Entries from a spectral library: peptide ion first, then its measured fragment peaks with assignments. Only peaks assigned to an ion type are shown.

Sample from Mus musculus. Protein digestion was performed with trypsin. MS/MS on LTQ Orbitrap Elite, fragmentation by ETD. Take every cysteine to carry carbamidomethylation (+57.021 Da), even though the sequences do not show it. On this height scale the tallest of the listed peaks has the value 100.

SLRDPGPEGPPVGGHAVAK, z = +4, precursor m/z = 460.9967
pic 131.093 / 15 z1; pic 202.131 / 21 z2; pic 218.150 / 15 c2; pic 301.199 / 28 z3; pic 372.235 / 59 z4
pic 374.250 / 100 c3; pic 487.268 / 32 z11 2+; pic 509.294 / 28 z5; pic 560.787 / 25 c11 2+; pic 586.329 / 62 c5
pic 623.334 / 17 z7; pic 628.830 / 55 z14 2+; pic 638.832 / 15 c13 2+; pic 667.344 / 38 c14 2+; pic 722.402 / 19 z8
pic 734.867 / 87 z16 2+; pic 771.395 / 29 c16 2+; pic 812.925 / 15 z17 2+; pic 820.927 / 20 c17 2+; pic 856.447 / 43 c18 2+
pic 869.439 / 37 c8; pic 974.537 / 19 z11+H; pic 1469.736 / 35 z16+H; pic 1470.741 / 35 c15
Estimated probability: 0.99

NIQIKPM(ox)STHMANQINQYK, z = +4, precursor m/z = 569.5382
pic 245.161 / 35 c2; pic 294.157 / 68 z2; pic 373.218 / 39 c3; pic 422.215 / 100 z3; pic 486.307 / 89 c4
pic 536.259 / 44 z4; pic 592.316 / 54 c10 2+; pic 615.798 / 27 z10 2+; pic 649.347 / 31 z5; pic 657.838 / 32 c11 2+
pic 693.357 / 18 c12 2+; pic 693.859 / 27 c12 2+ M+1; pic 711.445 / 40 c6; pic 777.405 / 34 z6; pic 783.354 / 28 z13 2+
pic 814.411 / 24 c14 2+; pic 814.911 / 27 c14 2+ M+1; pic 870.950 / 47 c15 2+; pic 891.450 / 27 z7; pic 895.922 / 84 z15 2+
pic 927.969 / 79 c16 2+; pic 952.469 / 23 z16 2+; pic 952.966 / 42 z16 2+ M+1; pic 962.492 / 23 z8; pic 991.994 / 44 c17 2+
pic 1016.499 / 30 z17 2+; pic 1046.564 / 24 c9; pic 1073.536 / 35 c18 2+; pic 1074.044 / 60 c18 2+ M+1; pic 1093.521 / 54 z9
pic 1791.861 / 30 z15+H
Estimated probability: 0.99

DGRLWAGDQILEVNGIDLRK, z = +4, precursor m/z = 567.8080
pic 131.094 / 28 z1; pic 287.195 / 19 z2; pic 346.183 / 100 c3; pic 459.269 / 33 c4; pic 515.306 / 16 z4
pic 516.315 / 18 z4+H; pic 570.832 / 23 z10 2+; pic 571.333 / 29 z10 2+ M+1; pic 645.347 / 36 c5; pic 685.414 / 20 z6
pic 691.394 / 18 z12 2+; pic 773.409 / 78 c7; pic 792.918 / 18 c14 2+; pic 812.954 / 24 z15 2+; pic 905.978 / 19 z16 2+
pic 906.486 / 27 z16 2+ M+1; pic 962.524 / 58 z17 2+; pic 963.024 / 97 z17 2+ M+1; pic 992.026 / 18 c18 2+; pic 1070.068 / 69 c19 2+
pic 1470.766 / 22 c13; pic 1497.836 / 27 z13+H
Estimated probability: 0.99